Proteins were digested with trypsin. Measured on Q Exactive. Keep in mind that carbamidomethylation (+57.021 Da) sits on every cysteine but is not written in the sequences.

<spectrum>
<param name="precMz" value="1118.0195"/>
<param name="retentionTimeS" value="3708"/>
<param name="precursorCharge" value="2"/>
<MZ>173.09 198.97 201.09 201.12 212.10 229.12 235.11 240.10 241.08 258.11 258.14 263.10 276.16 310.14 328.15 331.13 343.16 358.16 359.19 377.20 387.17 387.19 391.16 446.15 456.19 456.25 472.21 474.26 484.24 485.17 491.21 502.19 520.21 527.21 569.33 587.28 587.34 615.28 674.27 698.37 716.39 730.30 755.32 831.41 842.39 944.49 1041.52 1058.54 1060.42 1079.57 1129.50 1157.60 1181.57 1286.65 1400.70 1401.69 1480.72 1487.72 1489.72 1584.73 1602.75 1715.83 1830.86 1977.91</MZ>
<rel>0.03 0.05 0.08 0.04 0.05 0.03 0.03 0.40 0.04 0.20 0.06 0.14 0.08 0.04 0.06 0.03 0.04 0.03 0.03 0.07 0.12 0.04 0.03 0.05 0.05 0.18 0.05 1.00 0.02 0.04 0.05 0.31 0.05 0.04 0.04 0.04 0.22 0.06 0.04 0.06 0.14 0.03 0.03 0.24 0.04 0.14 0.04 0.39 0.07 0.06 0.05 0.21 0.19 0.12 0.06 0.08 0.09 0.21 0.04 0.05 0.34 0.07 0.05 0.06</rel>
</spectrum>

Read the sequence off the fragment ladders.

Converting the precursor at m/z 1118.0195 (2+) to neutral mass gives 2234.024 Da.

Start at 19.018 (water plus a proton) and follow the y series from the C-terminus:
y2 276.16: +257.14 = a gap, perhaps E + K, or R + T
y3 377.20: +101.04 = T
y4 474.26: +97.06 = P
y5 587.34: +113.08 = L/I
y6 716.39: +129.05 = E
y7 831.41: +115.02 = D
y8 944.49: +113.08 = L/I
y9 1058.54: +114.05 = N
y10 1157.60: +99.06 = V
y11 1286.65: +129.05 = E
y12 1400.70: +114.05 = N
y13 1487.72: +87.02 = S
y14 1602.75: +115.03 = D
y15 1715.83: +113.08 = L/I
y16 1830.86: +115.03 = D
y17 1977.91: +147.05 = F
From the last y ion to the intact peptide (MH+): 257.12 = a gap, perhaps A + W, or E + K

Starting from a proton (1.007), the b series reads from the N-terminus:
b2 258.11: +257.10 = a gap, perhaps A + W, or C(+57.02) + P, or E + Q
b4 520.21: +262.10 = a gap, perhaps D + F, or M + M

From these steps alone: {257.10}FDLDSNEVNLDELPT{257.14}. Read L as L or I.

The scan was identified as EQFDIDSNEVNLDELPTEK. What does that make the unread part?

257.10 = EQ (calculated 257.101)
257.14 = EK (calculated 257.138)
Peptide mass: 2234.023 Da (calculated).

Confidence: very strong
Assignments: 201.12 [DI-CO internal], 229.12 [DI internal], 235.11 [FD-CO internal], 240.10 [b2-H2O], 241.08 [b2-NH3], 258.11 [b2], 258.14 [y2-H2O], 263.10 [FD internal], 276.16 [y2], 310.14 [PTE-H2O internal], 328.15 [PTE internal], 331.13 [SNE internal], 343.16 [NEV internal], 358.16 [LDE internal], 359.19 [y3-H2O], 377.20 [y3], 387.17 [b3-H2O], 391.16 [QFD internal], 446.15 [DSNE internal], 456.25 [y4-H2O], 472.21 [NLDE internal], 474.26 [y4], 491.21 [FDID internal], 502.19 [b4-H2O], 520.21 [b4], 569.33 [y5-H2O], 587.34 [y5], 615.28 [b5-H2O], 698.37 [y6-H2O], 716.39 [y6], 730.30 [b6-H2O], 831.41 [y7], 944.49 [y8], 1041.52 [y9-NH3], 1058.54 [y9], 1060.42 [b9-H2O], 1157.60 [y10], 1286.65 [y11], 1400.70 [y12], 1487.72 [y13], 1584.73 [y14-H2O], 1602.75 [y14], 1715.83 [y15], 1830.86 [y16], 1977.91 [y17]
Looks chimeric with: AEVSDGGTLSYQWYEAIGNKPIEGATESSYK [z=3] - 201.09 [b2], 484.24 [y4], 842.39 [y8], 1181.57 [y11], 1480.72 [y14]